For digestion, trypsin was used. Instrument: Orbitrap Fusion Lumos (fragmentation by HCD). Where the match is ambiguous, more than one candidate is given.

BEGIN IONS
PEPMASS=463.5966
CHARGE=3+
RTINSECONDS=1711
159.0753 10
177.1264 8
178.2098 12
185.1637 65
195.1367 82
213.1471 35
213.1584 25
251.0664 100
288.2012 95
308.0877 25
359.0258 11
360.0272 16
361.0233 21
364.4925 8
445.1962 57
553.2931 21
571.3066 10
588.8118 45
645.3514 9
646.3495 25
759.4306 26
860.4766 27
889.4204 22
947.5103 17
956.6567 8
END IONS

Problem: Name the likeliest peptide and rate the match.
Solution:
1. VLASASTLDKDLR (confidence 99%)

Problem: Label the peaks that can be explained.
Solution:
mz,ion
159.0753,int AS
185.1637,a_2
213.1584,b_2
288.2012,y_2
553.2931,y_10^2
588.8118,y_11^2
645.3514,y_12^2
646.3495,y_5
759.4306,y_6
860.4766,y_7
947.5103,y_8